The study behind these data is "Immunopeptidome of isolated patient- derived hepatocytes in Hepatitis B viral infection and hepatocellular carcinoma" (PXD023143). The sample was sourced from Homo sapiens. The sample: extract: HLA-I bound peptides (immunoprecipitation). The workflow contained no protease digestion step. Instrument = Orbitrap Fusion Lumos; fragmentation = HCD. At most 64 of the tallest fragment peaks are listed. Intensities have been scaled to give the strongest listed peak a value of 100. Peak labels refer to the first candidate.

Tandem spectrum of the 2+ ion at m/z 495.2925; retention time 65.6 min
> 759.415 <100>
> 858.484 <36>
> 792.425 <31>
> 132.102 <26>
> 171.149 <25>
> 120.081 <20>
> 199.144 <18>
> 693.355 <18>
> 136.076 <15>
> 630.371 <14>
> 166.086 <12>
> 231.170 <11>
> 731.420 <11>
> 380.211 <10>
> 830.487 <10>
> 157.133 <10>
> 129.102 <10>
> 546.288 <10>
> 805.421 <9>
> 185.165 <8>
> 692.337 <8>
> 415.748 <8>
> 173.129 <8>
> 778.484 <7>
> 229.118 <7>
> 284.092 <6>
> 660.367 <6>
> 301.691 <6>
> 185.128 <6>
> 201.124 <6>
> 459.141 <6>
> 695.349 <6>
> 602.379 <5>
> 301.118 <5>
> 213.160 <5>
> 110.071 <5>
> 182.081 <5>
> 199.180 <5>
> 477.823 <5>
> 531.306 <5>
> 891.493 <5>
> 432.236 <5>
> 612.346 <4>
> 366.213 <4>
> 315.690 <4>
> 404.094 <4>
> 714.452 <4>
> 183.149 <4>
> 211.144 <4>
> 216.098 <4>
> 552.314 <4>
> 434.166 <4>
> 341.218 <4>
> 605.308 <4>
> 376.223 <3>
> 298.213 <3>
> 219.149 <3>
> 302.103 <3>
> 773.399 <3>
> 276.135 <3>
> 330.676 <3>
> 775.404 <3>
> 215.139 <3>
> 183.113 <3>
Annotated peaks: [(132.102, "y1"), (231.170, "y2"), (714.452, "y6"), (276.135, "b2"), (432.236, "b3"), (531.306, "b4"), (630.371, "b5"), (315.690, "b5 2+"), (759.415, "b6"), (380.211, "b6 2+"), (858.484, "b7"), (213.160, "y2-H2O"), (602.379, "a5"), (731.420, "a6"), (830.487, "a7"), (120.081, "Imm-F")]
Best candidate: FQRVVEVL (0.98)
Modified residues: none | Formula: C46H76N12O12 | Calculated mass: 988.5706 Da | Precursor mass error: -0.1 ppm | Intensity explained: 44% | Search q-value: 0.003 | Species: Homo sapiens | Observed mass: 988.570 Da | Stretches of unproven order: F1-Q2
Probably co-isolated: VVVFGNDKL (2+, m/z 495.78): b2 199.144, b3 298.213, y5 546.288, y6 693.355, y7 792.425, y8 891.493